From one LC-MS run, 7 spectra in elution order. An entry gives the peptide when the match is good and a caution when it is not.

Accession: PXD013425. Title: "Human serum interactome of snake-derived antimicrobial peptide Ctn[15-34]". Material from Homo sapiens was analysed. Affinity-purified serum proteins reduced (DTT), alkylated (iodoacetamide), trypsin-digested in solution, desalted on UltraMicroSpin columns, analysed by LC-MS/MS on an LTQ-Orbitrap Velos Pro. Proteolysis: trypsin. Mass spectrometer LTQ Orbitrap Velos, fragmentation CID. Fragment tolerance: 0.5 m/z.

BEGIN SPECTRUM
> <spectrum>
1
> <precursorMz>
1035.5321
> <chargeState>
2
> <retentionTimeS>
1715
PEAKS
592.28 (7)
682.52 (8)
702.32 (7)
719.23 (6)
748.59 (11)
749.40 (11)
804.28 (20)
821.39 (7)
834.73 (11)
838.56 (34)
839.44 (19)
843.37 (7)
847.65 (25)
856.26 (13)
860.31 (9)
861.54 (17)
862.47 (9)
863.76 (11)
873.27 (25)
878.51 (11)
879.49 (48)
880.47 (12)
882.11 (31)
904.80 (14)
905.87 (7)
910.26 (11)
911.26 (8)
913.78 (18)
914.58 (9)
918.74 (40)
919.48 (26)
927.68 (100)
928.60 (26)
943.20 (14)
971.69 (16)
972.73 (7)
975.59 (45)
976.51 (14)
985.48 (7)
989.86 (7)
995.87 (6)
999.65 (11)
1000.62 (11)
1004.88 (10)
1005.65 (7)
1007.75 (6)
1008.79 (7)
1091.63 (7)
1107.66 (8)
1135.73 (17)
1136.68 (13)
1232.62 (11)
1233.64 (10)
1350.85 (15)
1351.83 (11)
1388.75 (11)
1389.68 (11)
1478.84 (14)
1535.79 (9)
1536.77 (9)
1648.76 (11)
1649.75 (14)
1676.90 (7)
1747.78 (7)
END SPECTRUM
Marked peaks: 592.28 [y5], 1232.62 [y11], 1388.75 [y12], 1535.79 [y13], 1648.76 [y14], 1747.78 [y15], 943.20 [y16(2+)], 971.69 [y17(2+)], 682.52 [b6], 838.56 [b7], 1135.73 [b10], 1350.85 [b12], 1478.84 [b13], 847.65 [b15(2+)], 927.68 [b16(2+)], 702.32 [y6-18], 821.39 [b7-17], 1676.90 [b15-17], 1008.79 [a9], 1107.66 [a10], 918.74 [b16-18(2+) or b8-17], 839.44 [b7 M+1], 1136.68 [b10 M+1], 1233.64 [y11 M+1], 1351.83 [b12 M+1], 1389.68 [y12 M+1], 1536.77 [y13 M+1], 1649.75 [y14 M+1]
ID: KGHVLFRPTVSQQQSC(+57.02)PT
Certainty: 0.99

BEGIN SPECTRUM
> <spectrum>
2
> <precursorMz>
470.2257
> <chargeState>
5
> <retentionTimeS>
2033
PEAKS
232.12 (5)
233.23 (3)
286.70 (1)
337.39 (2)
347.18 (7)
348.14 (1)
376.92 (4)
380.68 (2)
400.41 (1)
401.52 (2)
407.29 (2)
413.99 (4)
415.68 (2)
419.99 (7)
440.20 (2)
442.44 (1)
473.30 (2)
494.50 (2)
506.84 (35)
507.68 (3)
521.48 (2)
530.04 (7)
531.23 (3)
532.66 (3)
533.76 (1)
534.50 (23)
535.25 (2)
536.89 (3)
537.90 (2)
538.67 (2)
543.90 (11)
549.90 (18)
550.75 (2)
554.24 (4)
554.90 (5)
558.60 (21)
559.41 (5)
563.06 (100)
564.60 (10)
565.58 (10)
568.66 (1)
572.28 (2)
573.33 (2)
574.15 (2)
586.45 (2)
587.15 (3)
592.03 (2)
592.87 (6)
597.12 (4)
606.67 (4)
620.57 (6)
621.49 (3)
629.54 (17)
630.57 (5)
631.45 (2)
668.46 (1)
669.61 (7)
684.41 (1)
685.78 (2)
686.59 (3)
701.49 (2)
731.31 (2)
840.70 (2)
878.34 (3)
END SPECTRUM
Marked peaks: 232.12 [y2], 347.18 [y3], 564.60 [y10(2+)], 629.54 [y11(2+)], 685.78 [y12(2+)], 506.84 [y13(3+)], 549.90 [y14(3+)], 554.24 [b5-18]
ID: VNKDDEEFIESNKMHAIN(+0.98)GR
Certainty: 0.98

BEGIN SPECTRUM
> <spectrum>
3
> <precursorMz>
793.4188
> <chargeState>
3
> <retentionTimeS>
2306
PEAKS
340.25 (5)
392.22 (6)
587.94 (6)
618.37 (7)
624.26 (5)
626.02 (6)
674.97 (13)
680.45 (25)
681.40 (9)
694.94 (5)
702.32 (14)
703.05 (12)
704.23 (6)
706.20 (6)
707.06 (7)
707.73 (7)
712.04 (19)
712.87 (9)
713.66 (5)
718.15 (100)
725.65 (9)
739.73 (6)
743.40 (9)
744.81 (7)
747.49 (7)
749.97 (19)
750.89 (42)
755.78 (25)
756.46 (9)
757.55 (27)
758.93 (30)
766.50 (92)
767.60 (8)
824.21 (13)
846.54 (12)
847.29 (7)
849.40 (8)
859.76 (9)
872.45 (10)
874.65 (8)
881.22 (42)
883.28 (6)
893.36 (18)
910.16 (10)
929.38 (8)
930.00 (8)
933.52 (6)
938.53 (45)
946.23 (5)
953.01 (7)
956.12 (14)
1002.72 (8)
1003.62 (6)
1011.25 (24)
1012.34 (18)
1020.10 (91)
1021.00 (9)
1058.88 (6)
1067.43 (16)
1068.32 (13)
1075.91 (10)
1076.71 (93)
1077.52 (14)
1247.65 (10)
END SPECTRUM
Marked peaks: 893.36 [y8], 1247.65 [y12], 624.26 [y12(2+)], 702.32 [y13(2+)], 766.50 [y14(2+)], 824.21 [y15(2+)], 881.22 [y16(2+)], 587.94 [y16(3+)], 938.53 [y17(2+)], 1020.10 [y18(2+)], 680.45 [y18(3+)], 1076.71 [y19(2+)], 718.15 [y19(3+)], 755.78 [y20(3+)], 340.25 [b3], 618.37 [b5], 847.29 [b7], 743.40 [b13(2+)], 849.40 [b15(2+)], 757.55 [y14-18(2+)]
ID: LLIYDNN(+0.98)KRPSGIPDRFSGSK
Certainty: 0.95

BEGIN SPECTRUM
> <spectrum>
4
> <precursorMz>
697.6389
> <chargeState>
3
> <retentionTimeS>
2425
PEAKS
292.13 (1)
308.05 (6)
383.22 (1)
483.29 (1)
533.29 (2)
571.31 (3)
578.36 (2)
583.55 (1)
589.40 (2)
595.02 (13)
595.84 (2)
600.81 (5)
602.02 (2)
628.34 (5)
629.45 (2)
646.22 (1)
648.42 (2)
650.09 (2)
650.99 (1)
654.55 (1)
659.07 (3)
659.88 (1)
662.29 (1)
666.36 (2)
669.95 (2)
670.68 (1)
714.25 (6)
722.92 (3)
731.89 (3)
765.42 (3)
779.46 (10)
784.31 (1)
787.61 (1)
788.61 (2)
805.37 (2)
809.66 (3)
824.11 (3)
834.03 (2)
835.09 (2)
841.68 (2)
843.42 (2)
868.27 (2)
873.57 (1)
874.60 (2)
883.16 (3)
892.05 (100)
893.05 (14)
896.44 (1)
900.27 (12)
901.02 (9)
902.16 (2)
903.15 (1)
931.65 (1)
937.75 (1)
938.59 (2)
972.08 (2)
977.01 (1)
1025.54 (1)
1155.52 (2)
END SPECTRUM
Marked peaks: 571.31 [y5], 628.34 [y6], 765.42 [y7], 659.07 [y11(2+)], 779.46 [y13(2+)], 843.42 [y14(2+)], 892.05 [y15(2+)], 308.05 [b2], 731.89 [b11(2+)], 595.02 [y10(2+) or y15(3+)], 629.45 [y6 M+1]
ID: M(+15.99)C(+57.02)PQLQQYEMHGPEGLR picked at isotope +1
Certainty: 0.80
Other possibilities: none of these (0.20)

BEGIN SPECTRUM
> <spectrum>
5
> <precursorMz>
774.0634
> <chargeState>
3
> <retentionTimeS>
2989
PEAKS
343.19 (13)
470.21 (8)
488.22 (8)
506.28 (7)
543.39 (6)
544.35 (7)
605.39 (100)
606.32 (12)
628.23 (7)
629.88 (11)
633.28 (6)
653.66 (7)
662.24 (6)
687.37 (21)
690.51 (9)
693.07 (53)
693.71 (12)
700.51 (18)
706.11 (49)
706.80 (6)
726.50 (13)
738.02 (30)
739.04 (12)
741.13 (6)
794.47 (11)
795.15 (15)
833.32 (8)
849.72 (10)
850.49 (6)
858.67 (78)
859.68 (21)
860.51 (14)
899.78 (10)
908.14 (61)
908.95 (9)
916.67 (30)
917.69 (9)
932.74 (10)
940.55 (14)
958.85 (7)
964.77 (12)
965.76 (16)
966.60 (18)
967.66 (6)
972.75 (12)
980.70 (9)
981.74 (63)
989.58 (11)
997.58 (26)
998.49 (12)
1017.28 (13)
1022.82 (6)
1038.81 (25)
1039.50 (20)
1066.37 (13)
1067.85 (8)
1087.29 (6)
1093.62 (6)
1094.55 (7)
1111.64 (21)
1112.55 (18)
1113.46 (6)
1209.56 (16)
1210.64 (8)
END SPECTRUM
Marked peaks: 343.19 [y3], 543.39 [y5], 690.51 [y6], 940.55 [y8], 1209.56 [y11], 726.50 [y13(2+)], 858.67 [y15(2+)], 908.14 [y16(2+)], 981.74 [y17(2+)], 1017.28 [y18(2+)], 1067.85 [y19(2+)], 741.13 [y20(3+)], 506.28 [b5], 1111.64 [b10], 989.58 [b18(2+)], 488.22 [b5-18], 1093.62 [b10-18], 605.39 [b6 or y11(2+)], 997.58 [y9 or b9], 1210.64 [y11 M+1]
ID: VSTAFVYTKNPN(+0.98)GYSFSIPVK
Certainty: 0.90

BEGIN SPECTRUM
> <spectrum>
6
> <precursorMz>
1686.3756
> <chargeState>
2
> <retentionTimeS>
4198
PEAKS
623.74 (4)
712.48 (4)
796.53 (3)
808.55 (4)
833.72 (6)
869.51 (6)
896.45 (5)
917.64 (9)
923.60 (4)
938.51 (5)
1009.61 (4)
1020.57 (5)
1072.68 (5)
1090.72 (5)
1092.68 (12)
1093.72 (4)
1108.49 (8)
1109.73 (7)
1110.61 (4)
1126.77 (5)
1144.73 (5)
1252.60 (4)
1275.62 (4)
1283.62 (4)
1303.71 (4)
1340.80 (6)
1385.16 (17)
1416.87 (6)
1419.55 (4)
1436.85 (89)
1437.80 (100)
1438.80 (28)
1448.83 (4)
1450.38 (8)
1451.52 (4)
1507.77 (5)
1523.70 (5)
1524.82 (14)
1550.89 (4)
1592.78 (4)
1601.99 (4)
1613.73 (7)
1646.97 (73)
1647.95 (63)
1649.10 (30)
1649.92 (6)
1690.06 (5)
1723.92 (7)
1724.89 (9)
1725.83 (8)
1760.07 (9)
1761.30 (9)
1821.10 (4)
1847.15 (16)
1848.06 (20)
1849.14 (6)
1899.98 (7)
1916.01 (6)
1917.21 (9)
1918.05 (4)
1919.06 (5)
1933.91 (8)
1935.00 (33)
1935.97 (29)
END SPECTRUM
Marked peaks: 917.64 [y9], 1436.85 [y14], 1646.97 [y16], 1760.07 [y17], 1847.15 [y18], 1385.16 [y27(2+)], 1450.38 [y28(2+)], 1524.82 [b15], 1724.89 [b17], 1935.00 [b19], 1507.77 [b15-17], 1437.80 [y14 M+1], 1647.95 [y16 M+1], 1725.83 [b17 M+1], 1848.06 [y18 M+1], 1935.97 [b19 M+1]
ID: VASVDMGPQQLPDGQ(+0.98)SLPIPPVILAELGSDPTK picked at isotope +1
Certainty: 0.75
Other possibilities: none of these (0.25)

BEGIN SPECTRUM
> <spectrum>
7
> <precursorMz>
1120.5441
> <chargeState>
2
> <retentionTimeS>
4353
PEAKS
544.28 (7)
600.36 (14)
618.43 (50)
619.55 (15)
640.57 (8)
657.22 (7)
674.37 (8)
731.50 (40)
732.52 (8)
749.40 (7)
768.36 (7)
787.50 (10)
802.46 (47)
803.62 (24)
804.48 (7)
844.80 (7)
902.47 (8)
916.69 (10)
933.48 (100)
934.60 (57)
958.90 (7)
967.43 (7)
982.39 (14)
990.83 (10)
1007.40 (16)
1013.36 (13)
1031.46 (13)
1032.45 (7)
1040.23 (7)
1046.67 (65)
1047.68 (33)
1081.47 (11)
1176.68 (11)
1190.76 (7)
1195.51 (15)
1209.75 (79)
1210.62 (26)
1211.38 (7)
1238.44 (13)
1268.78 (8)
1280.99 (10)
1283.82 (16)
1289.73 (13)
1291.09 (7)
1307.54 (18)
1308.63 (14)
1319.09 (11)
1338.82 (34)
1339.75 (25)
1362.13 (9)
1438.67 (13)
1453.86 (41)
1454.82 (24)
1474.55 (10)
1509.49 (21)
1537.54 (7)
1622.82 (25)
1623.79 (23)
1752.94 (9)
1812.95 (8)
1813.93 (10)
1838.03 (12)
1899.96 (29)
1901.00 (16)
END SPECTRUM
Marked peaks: 618.43 [y5], 731.50 [y6], 802.46 [y7], 933.48 [y8], 1046.67 [y9], 1209.75 [y10], 1338.82 [y11], 1453.86 [y12], 1812.95 [y15], 1899.96 [y16], 1007.40 [y17(2+)], 787.50 [b7], 902.47 [b8], 1031.46 [b9], 1307.54 [b11], 1438.67 [b12], 1622.82 [b14], 600.36 [y5-18], 1289.73 [b11-18], 619.55 [y5 M+1], 732.52 [y6 M+1], 803.62 [y7 M+1], 934.60 [y8 M+1], 1032.45 [b9 M+1], 1047.68 [y9 M+1], 1210.62 [y10 M+1], 1308.63 [b11 M+1], 1339.75 [y11 M+1], 1454.82 [y12 M+1], 1623.79 [b14 M+1], 1813.93 [y15 M+1], 1901.00 [y16 M+1]
ID: VQLSN(-17.03)DFDEYIMAIEQTIK
Certainty: 0.60
Other possibilities: none of these (0.40)